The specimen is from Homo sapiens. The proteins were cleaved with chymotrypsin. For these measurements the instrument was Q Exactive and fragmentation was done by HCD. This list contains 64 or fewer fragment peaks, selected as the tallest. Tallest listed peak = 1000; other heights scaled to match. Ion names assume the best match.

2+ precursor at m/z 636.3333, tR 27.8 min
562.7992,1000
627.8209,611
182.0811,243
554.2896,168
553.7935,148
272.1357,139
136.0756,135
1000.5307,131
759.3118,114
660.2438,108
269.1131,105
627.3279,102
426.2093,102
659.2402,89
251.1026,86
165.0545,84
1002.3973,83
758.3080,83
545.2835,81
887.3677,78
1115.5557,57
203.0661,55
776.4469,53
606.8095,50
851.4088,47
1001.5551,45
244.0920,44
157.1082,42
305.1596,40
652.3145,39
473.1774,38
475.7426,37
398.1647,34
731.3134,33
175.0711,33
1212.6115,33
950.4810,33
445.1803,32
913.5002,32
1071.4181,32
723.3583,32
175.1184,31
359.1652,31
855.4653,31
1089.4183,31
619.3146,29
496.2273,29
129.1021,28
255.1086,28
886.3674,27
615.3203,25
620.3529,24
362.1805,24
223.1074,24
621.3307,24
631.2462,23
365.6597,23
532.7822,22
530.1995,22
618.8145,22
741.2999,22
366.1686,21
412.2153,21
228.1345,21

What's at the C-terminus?
Phenylalanine, i.e. F.

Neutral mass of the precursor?
Evaluating 2 × (m/z − 1.00728) gives 1270.652 Da.

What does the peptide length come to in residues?
11 amino acid residues.

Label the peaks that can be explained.
620.35 y5, 776.45 y7 +GV, 913.50 y8 +H, 1000.53 y9 +S, 1115.56 y10 +D, 272.14 b2 +RD, 359.17 b3 +S, 496.23 b4 +H, 652.31 b6 +GV, 723.36 b7 +A, 362.18 b7^2+, 851.41 b8 +Q, 426.21 b8^2+, 950.48 b9 +V, 475.74 b9^2+, 553.79 b10^2+ +R, 305.16 y2-NH3, 255.11 b2-NH3, 545.28 b10-NH3^2+, 627.33 p-H2O^2+, 627.82 p-NH3^2+, 228.13 int GVA

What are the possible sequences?
RDSHGVAQVRF, near certain, 99%
Likely co-fragmented peptide: DYGHGEVQDSY [z=2] - 182.08 y1, 269.11 y2, 473.18 b4, 530.20 b5, 659.24 b6, 758.31 b7, 886.37 b8